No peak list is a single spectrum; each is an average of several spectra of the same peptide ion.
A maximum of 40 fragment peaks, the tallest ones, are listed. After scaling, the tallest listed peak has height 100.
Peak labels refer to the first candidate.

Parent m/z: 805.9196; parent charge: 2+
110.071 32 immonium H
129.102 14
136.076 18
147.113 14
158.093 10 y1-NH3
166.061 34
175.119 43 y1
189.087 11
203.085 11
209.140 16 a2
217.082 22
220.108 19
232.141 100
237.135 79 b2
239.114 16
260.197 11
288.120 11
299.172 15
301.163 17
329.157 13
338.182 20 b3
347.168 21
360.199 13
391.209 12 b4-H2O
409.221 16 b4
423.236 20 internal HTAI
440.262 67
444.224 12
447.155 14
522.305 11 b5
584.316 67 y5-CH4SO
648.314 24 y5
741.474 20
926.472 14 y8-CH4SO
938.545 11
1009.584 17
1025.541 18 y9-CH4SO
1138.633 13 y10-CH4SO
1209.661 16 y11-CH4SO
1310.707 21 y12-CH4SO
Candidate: VHTAIVVQDPTM[+15.9949]QR 90%
Modifications: oxidation on M12; Share of listed intensity explained: 46%; Backbone bonds with an ion: 6 of 13; From protein: Protein YdcF (ydcF, P34209)

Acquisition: In terms of species, the sample is from Escherichia coli. Fragmentation technique: HCD.